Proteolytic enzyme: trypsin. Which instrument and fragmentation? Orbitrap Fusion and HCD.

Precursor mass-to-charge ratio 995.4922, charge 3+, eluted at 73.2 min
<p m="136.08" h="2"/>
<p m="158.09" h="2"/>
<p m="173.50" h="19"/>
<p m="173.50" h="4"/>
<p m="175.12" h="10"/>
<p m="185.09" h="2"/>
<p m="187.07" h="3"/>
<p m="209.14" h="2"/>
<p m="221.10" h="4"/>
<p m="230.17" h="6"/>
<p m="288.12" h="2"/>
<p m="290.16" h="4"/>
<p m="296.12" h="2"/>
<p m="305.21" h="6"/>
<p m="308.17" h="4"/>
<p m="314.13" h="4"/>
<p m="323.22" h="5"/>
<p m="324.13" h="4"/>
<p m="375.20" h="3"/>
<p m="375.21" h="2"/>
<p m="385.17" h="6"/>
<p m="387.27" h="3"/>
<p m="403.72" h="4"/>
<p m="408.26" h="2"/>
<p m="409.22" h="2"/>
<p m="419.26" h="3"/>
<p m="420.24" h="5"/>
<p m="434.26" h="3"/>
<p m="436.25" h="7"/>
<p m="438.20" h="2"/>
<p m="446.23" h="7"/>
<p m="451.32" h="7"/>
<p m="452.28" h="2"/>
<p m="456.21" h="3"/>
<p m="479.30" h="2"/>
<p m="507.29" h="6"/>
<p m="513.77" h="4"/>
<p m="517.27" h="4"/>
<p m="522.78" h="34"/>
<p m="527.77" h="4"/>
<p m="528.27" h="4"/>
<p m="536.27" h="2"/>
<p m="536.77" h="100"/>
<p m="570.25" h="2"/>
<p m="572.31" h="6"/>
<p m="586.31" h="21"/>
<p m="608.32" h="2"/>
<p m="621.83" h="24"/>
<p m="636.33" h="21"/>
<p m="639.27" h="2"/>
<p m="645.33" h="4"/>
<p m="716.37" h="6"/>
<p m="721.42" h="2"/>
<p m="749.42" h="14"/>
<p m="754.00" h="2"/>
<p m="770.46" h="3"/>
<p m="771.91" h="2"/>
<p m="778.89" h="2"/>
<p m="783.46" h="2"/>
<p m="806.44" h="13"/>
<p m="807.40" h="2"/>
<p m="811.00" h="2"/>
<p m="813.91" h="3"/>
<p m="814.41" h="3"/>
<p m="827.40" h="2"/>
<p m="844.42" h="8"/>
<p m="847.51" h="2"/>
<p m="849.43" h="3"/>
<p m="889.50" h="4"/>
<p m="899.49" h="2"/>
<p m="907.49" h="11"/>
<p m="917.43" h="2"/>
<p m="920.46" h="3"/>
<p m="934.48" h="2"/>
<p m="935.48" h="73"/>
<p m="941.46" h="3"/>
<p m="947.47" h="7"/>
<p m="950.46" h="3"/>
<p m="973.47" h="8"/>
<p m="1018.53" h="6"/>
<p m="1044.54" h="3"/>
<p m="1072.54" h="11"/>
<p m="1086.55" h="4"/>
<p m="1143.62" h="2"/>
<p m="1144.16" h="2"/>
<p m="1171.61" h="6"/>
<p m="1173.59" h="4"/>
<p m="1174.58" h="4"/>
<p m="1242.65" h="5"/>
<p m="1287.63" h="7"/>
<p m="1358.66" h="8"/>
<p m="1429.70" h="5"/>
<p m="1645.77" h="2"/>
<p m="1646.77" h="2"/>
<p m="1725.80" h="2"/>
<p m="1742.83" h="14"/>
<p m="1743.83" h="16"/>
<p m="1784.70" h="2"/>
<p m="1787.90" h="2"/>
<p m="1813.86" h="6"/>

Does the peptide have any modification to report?
Yes, this peptide carries a TMTpro tag on the N-terminus.

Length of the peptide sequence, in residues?
Its length is 26 residues.

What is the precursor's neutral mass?
The neutral mass is 2983.455 Da, from (m/z − 1.00728) × 3.

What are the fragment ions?
175.12 is y1 +R, 375.20 is y3 +AE, 446.23 is y4 +A, 517.27 is y5 +A, 645.33 is y6 +Q, 716.37 is y7 +A, 844.42 is y8 +Q, 973.47 is y9 +E, 1086.55 is y10 +L, 1173.59 is y11 +S, 1287.63 is y12 +N, 1358.66 is y13 +A, 1429.70 is y14 +A, 1645.77 is y16 +SE, 1742.83 is y17 +P, 1813.86 is y18 +A, 436.25 is b1 +(tmtpro)-M, 507.29 is b2 +A, 636.33 is b3 +E, 749.42 is b4 +I, 806.44 is b5 +G, 935.48 is b6 +E, 1072.54 is b7 +H, 536.77 is b7++, 1171.61 is b8 +V, 586.31 is b8++, 1242.65 is b9 +A, 621.83 is b9++, 813.91 is b13++, 849.43 is b14++ +A, 158.09 is y1-NH3, 827.40 is y8-NH3, 1725.80 is y17-NH3, 527.77 is b7-H2O++, 408.26 is a1, 479.30 is a2, 721.42 is a4, 907.49 is a6, 1044.54 is a7, 1143.62 is a8, 185.09 is internal-PS, 187.07 is internal-GE, 288.12 is internal-SEA, 296.12 is internal-PSE-H2O, 308.17 is internal-HVA, 314.13 is internal-PSE, 324.13 is internal-GEH, 385.17 is internal-APSE, 456.21 is internal-PSEAA, 570.25 is internal-PSEAAN, 305.21 is tag ion, 528.27 is b7-H2O++ isotope, 814.41 is b13++ isotope, 1174.58 is y11 isotope, 1646.77 is y16 isotope, 1743.83 is y17 isotope

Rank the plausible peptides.
(tmtpro)-MAEIGEHVAPSEAANSLEQAQAAAER
Match confidence: confident